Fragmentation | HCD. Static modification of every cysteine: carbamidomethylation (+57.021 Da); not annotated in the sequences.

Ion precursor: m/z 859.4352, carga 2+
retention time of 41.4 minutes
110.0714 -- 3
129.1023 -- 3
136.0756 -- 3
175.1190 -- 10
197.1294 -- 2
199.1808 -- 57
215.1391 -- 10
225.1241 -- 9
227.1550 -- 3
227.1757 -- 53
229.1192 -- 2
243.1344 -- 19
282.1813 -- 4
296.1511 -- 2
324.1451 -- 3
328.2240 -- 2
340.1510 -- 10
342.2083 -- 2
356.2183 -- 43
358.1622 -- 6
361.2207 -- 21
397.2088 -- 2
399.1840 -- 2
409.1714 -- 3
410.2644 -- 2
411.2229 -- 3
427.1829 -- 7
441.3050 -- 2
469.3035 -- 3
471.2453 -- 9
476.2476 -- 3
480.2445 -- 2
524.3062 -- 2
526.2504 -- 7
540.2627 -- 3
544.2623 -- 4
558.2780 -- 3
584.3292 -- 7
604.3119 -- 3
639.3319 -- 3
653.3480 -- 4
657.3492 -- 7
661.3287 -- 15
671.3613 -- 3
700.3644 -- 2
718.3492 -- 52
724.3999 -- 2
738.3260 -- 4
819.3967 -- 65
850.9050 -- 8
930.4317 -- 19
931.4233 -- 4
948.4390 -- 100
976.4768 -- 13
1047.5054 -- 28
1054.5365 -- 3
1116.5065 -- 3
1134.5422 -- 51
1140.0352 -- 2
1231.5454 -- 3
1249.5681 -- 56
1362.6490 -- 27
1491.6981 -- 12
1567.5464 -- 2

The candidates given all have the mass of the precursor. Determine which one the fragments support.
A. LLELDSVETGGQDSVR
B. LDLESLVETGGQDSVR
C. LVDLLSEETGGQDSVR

LLELDSVETGGQDSVR (A).

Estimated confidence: secure
Peak annotations:
  948.4390 y9
  819.3967 y8
  199.1808 a2
  1249.5681 y12
  227.1757 b2
  718.3492 y7
  1134.5422 y11
  356.2183 b3
  1047.5054 y10
  1362.6490 y13
  361.2207 y3
  930.4317 y9-H2O
  243.1344 internal LE
  661.3287 y6
  1491.6981 y14
  175.1190 y1
  215.1391 internal LE-CO
  340.1510 internal ELD-H2O
  471.2453 internal LELD
  225.1241 internal LE-H2O
  584.3292 b5
  358.1622 internal ELD
  653.3480 b6-H2O
  604.3119 y5
  469.3035 b4
  476.2476 y4
  671.3613 b6
  229.1192 internal LD
  441.3050 a4
  328.2240 a3